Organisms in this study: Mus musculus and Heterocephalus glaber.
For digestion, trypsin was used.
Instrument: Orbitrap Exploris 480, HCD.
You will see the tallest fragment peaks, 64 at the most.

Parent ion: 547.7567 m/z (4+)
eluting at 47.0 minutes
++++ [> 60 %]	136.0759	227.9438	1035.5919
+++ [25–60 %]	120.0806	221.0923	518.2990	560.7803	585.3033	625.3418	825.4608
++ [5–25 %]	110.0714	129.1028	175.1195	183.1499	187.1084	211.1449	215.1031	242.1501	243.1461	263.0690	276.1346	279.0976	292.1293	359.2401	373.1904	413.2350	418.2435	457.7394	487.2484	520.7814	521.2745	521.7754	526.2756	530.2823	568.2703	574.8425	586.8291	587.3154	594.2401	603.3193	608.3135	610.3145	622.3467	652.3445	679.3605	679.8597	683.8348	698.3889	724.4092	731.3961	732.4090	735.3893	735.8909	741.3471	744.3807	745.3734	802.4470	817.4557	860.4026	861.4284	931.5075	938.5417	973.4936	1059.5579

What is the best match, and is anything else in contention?
YDVDTLDM(+15.99)VFLDHW(+3.99)KDR
Estimated confidence: very likely, 90%

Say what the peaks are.
175.1195: y1
418.2435: y3
608.3135: y4
745.3734: y5
373.1904: y5++
860.4026: y6
973.4936: y7
487.2484: y7++
560.7803: y8++
610.3145: y9++
683.8348: y10++
741.3471: y11++
279.0976: b2
594.2401: b5
110.0714: imm H
120.0806: imm F
136.0759: imm Y

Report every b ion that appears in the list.
b2 and b5.

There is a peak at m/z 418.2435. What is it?
It is y3 at m/z 418.2435: the last 3 residues (KDR), charge 1+.